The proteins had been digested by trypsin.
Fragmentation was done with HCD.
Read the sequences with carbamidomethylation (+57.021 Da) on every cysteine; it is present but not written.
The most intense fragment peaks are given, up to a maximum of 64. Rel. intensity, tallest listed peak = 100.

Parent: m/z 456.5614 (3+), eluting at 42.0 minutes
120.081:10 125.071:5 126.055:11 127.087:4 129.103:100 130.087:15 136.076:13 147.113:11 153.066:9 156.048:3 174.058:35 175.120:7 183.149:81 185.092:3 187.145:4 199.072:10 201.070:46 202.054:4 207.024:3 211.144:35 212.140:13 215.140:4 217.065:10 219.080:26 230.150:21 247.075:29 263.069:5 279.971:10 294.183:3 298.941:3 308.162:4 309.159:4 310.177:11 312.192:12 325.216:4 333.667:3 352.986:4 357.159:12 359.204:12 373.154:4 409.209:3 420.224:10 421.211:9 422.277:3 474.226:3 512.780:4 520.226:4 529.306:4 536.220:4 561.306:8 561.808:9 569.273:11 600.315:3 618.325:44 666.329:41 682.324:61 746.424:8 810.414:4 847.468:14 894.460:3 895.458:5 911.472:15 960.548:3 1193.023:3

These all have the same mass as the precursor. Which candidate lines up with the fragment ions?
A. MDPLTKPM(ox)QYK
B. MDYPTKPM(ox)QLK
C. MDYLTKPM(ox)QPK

Candidate A.

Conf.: 99%
Explained peaks: 129.103 = y1-H2O, 682.324 = y5, 618.325 = y5-CH4SO, 247.075 = b2, 219.080 = a2, 911.472 = y7, 130.087 = y1-NH3, 847.468 = y7-CH4SO, 136.076 = imm(Y), 312.192 = int(PLT), 147.113 = y1, 310.177 = y2, 420.224 = y3-H2O, 561.808 = y9^2 M+1, 421.211 = y3-NH3, 746.424 = y6-CH4SO, 561.306 = y9^2, 536.220 = int(PM(ox)QY), 529.306 = y9-CH4SO^2, 512.780 = y8^2, 810.414 = y6, 373.154 = int(PM(ox)Q), 960.548 = y8-CH4SO, 294.183 = int(PLT-H2O)